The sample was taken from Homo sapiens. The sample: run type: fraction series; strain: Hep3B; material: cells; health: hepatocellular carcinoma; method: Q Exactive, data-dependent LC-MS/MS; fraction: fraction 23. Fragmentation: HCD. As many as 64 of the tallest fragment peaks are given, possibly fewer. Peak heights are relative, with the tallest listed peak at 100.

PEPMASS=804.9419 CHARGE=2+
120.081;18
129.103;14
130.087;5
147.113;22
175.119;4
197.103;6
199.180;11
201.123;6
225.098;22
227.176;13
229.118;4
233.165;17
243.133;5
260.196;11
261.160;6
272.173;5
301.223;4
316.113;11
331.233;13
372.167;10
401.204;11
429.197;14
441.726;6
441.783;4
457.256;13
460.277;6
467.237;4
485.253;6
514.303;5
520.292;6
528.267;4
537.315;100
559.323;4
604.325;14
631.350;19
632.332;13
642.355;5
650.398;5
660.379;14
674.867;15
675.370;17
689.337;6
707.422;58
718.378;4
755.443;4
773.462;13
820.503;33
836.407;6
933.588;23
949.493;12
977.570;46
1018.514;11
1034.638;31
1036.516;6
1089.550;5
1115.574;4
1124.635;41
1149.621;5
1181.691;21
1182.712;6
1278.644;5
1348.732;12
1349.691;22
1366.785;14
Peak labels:
- 120.081: imm F
- 129.103: y1-H2O
- 130.087: y1-NH3
- 147.113: y1
- 233.165: a2
- 260.196: y2
- 261.160: b2
- 331.233: y3
- 372.167: int. SHF
- 401.204: int. SLEA
- 457.256: a4
- 460.277: y4
- 467.237: b4-H2O
- 485.253: b4
- 631.350: y11²⁺
- 674.867: y12²⁺
- 675.370: y12²⁺ isotope
- 689.337: b6
- 836.407: b7
- 949.493: b8
- 977.570: y9
- 1018.514: b9-H2O
- 1036.516: b9
- 1124.635: y10
- 1149.621: b10
- 1278.644: b11
- 1348.732: y12
- 1349.691: b12
Best match: FLSHFGFLSLEALK
Estimated probability: 0.99
Formula: C79H117N17O19; Calculated mass: 1607.8712 Da; Error: -1.2 ppm; Share of listed intensity explained: 43%; Backbone bonds with an ion: 12 of 13; Source protein: Ral GTPase-activating protein subunit beta (RALGAPB, Q86X10); Neutral mass: 1607.869 Da; Stretches of unproven order: F1-L2